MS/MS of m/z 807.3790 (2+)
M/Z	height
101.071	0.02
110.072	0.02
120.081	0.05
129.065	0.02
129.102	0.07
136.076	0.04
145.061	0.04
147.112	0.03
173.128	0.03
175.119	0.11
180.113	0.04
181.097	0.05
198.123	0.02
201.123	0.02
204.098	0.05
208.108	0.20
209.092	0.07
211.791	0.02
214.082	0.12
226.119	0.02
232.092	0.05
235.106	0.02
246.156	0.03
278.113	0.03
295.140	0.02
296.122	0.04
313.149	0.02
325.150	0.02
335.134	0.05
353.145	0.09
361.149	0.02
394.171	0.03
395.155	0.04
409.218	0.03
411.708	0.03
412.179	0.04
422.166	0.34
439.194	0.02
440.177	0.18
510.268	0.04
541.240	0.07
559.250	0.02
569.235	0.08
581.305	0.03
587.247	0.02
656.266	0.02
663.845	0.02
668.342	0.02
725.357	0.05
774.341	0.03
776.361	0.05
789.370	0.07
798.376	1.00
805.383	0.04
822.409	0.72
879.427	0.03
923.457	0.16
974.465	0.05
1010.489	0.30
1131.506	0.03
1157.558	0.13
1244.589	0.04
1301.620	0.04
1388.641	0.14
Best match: QPSGSFSTPGSATYAR (prob. 99%)
Bond coverage: 13 of 15; Protein's organism: Mus musculus; Measured neutral mass: 1612.743 Da; Stretches of unproven order: Q1-P2, G10-S11
Peak assignments: a1 = 101.071, imm(F) = 120.081, imm(Y) = 136.076, int. SG = 145.061, y1 = 175.119, a2 = 198.123, b2-H2O = 208.108, b2-NH3 = 209.092, int. SGS-H2O = 214.082, b2 = 226.119, int. SGS = 232.092, int. SF = 235.106, y2 = 246.156, b3-H2O = 295.140, b3-NH3 = 296.122, b3 = 313.149, b4-NH3 = 353.145, y3 = 409.218, y8^2 = 411.708, b5-H2O = 439.194, b5-NH3 = 440.177, y4 = 510.268, y5 = 581.305, b6-NH3 = 587.247, y7 = 725.357, b8-H2O = 774.341, parent-H2O^2 = 798.376, y8-NH3 = 805.383, y8 = 822.409, y9 = 923.457, y10 = 1010.489, y11 = 1157.558, y12 = 1244.589, y13 = 1301.620, y14 = 1388.641

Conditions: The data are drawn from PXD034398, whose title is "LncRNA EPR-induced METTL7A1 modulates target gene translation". The origin of the sample is Mus musculus. The enzyme used for digestion was trypsin. Measurements were performed with Q Exactive as the instrument.